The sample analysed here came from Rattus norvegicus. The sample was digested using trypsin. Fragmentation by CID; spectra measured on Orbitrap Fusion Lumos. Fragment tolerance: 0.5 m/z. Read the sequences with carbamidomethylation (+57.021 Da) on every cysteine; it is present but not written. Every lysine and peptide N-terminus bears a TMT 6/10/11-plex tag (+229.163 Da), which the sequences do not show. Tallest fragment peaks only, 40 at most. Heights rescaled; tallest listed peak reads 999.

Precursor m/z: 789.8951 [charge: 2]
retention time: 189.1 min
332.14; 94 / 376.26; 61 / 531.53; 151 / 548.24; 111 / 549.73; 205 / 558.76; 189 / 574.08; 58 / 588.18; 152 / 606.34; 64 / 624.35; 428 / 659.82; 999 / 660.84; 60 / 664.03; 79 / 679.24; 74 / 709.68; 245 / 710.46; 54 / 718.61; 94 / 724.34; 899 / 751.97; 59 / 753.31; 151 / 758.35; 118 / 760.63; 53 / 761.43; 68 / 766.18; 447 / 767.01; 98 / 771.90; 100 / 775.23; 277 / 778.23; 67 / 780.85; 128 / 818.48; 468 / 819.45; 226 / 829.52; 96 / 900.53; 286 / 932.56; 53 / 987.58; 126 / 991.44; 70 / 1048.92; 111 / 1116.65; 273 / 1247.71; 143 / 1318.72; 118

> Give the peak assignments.
b6: 900.53
b8: 1116.65
b9: 1247.71
precursor-H2O++: 780.85
b7: 987.58
b10: 1318.72
b5: 829.52
y3: 332.14
y6: 679.24
y9: 991.44

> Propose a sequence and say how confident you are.
1. TQEQLASEMAEL (very high, 99%)

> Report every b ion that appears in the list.
b5, b6, b7, b8, b9 and b10.

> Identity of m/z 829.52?
The peak at m/z 829.52 is b5: the first 5 residues (TQEQL), charge 1+.

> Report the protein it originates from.
Moesin (Msn, O35763), residues 413 to 424.